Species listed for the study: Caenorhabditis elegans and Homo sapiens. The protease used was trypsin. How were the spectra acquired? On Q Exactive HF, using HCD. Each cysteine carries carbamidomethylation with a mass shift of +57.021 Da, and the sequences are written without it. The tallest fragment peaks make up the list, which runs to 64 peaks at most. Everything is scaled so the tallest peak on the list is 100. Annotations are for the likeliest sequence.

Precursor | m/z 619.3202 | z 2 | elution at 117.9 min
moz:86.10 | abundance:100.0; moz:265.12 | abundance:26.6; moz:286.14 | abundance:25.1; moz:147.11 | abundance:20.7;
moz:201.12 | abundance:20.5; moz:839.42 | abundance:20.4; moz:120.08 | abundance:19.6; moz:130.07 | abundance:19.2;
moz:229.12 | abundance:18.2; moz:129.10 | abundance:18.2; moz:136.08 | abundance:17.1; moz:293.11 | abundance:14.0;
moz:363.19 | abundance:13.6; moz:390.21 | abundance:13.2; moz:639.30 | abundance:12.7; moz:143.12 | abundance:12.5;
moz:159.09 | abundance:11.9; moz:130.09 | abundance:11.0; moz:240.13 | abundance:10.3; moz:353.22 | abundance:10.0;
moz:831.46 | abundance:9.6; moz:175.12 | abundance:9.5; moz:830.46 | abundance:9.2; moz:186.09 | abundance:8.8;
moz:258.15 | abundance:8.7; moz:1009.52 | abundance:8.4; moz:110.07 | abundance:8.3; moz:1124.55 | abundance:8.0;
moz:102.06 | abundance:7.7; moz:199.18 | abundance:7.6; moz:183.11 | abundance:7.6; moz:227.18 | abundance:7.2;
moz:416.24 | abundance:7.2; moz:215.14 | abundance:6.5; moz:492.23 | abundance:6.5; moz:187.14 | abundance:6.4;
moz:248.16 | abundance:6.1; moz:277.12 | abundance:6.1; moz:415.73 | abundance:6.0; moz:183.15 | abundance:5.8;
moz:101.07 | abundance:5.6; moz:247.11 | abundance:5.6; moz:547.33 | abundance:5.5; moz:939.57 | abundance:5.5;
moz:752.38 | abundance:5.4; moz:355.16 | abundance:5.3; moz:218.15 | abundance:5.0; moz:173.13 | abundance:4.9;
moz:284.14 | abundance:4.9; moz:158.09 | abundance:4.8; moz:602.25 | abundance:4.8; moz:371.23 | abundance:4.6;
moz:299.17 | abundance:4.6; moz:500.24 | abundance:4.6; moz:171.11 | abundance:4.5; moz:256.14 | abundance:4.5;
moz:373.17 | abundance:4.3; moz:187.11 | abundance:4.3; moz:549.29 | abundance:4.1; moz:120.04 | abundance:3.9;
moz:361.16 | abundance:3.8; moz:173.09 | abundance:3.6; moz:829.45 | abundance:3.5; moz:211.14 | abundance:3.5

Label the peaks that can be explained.
mz,ion
86.10,imm. L/I
286.14,b3
147.11,y1
201.12,a2
839.42,y7
120.08,imm. F
229.12,b2
129.10,y1-H2O
363.19,y3
639.30,y5
143.12,GI-CO internal
130.09,y1-NH3
258.15,a3
1009.52,y9
1124.55,y10
102.06,imm. E
492.23,y4
277.12,FE internal
752.38,y6
171.11,GI internal
373.17,N(deam)GIS internal

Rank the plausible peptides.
{"IN(deam)GISIFESEK": "firm, 99%"}

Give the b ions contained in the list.
b2 and b3.

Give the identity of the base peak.
The ion imm. L/I gives the peak at m/z 86.10; it corresponds to the immonium ion of leucine or isoleucine.